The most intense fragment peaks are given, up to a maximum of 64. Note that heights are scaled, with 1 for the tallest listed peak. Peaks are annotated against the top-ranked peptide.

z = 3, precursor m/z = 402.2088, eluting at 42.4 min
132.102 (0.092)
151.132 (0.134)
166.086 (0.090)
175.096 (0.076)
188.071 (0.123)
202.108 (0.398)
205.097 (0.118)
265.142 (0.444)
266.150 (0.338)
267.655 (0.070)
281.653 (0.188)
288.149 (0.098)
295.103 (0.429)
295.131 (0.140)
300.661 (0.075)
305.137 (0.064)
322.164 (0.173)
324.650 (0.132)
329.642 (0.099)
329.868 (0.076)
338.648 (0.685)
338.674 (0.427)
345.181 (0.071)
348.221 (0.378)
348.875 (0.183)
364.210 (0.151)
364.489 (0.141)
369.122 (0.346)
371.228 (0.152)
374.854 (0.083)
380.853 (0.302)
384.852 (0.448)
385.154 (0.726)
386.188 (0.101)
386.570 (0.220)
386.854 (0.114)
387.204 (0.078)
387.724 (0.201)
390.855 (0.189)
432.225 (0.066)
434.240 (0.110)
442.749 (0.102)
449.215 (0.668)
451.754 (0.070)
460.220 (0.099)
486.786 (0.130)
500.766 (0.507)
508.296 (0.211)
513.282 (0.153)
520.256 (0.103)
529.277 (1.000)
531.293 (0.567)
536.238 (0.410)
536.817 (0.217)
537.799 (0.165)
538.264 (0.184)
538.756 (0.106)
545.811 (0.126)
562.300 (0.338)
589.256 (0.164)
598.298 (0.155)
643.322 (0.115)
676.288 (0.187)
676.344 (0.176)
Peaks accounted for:
y3 432.225
y4 529.277
y4²⁺ 265.142
y5 643.322
y5²⁺ 322.164
b3 449.215
b4 562.300
b4²⁺ 281.653
b5 676.344
b5²⁺ 338.674
b6²⁺ 387.204
Matches:
1. REYLNPLHY, probability 0.95
Mods: none
Monoisotopic mass: 1203.6037 Da
Error: +0.8 ppm
Bond coverage: 4 of 8
Order not fixed by the main ion series: R1-Y3, L7-Y9

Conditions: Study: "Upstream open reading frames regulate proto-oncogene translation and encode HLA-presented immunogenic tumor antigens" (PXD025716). organism=Homo sapiens. Data were acquired on peptides that had not been treated with a protease. For these spectra the fragmentation method was CID.